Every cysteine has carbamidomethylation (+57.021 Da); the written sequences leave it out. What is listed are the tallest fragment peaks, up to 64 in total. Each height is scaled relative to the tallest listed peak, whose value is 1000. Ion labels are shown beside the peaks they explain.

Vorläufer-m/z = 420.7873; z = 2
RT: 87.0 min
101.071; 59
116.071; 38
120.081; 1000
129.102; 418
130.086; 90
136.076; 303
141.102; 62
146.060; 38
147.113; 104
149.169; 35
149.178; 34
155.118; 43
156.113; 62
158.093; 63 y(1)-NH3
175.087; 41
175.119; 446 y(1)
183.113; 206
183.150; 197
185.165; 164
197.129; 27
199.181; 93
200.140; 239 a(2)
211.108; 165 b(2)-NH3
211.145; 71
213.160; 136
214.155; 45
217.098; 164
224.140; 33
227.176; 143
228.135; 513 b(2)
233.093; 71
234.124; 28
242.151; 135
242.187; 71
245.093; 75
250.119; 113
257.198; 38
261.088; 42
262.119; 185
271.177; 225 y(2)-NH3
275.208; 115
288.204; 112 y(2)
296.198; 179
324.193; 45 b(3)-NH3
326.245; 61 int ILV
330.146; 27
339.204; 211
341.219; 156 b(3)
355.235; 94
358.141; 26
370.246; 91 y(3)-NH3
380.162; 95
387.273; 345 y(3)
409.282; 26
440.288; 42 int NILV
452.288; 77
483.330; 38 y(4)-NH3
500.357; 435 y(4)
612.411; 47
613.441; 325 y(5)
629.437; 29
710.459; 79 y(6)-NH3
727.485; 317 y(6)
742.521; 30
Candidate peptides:
- INILVIR, 0.99
Chemical formula: C39H73N11O9
Theoretical neutral mass: 839.5593 Da
Cleavages seen: 6 of 6
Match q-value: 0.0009
Species: Fusobacterium nucleatum
Neutral mass: 839.560 Da

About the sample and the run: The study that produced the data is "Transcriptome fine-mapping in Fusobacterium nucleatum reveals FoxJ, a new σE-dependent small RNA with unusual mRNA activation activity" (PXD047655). Species sampled: Fusobacterium nucleatum subsp. nucleatum ATCC 23726. Sample conditions: strain: ATCC 23726; material: cells; genome: NZ_CP028109.1. Proteins were proteolysed with trypsin. Acquired on Orbitrap Fusion with HCD.